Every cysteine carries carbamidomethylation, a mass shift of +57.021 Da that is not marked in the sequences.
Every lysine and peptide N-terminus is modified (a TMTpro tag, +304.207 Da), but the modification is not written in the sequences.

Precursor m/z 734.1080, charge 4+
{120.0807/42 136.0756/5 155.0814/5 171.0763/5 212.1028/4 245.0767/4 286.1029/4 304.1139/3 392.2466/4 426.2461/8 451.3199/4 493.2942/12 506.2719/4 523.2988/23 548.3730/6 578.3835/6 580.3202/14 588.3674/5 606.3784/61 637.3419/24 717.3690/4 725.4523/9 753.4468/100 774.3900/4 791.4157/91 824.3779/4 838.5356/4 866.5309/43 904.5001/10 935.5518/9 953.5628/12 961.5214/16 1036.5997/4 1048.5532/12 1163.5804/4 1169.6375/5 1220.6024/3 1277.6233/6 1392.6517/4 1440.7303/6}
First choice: STLFLSTDAGDEDGGDSGLGPGGPPGPR 99%
Precursor error: +0.6 ppm
Intensity explained: 95%
Cleavages seen: 19 of 27
Precursor neutral mass: 2932.403 Da
Order taken from the database: T7-D8, A9-E12, G20-P21, P25-R28
Peak annotations: imm F = 120.0807, internal GP = 155.0814, internal GPG = 212.1028, internal DE = 245.0767, internal STD-H2O = 286.1029, internal STD = 304.1139, b1 = 392.2466, y4 = 426.2461, b2 = 493.2942, y5-NH3 = 506.2719, y5 = 523.2988, a3 = 578.3835, y6 = 580.3202, b3-H2O = 588.3674, b3 = 606.3784, y7 = 637.3419, y8-NH3 = 717.3690, a4 = 725.4523, b4 = 753.4468, y9-NH3 = 774.3900, y9 = 791.4157, a5 = 838.5356, b5 = 866.5309, y10 = 904.5001, b6-H2O = 935.5518, b6 = 953.5628, y11 = 961.5214, b7-H2O = 1036.5997, y12 = 1048.5532, y13 = 1163.5804, b8 = 1169.6375, y14 = 1220.6024, y15 = 1277.6233, y16 = 1392.6517

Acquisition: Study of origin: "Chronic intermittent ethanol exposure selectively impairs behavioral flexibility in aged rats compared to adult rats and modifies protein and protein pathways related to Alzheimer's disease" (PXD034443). In terms of species, the sample is from Rattus norvegicus. Sample details: material: hippocampus; time: aged (70 weeks old at start); tmt mix: ethanol gavage and water gavage rats; fraction: 19. Cleaved with trypsin. Data were collected on Q Exactive HF.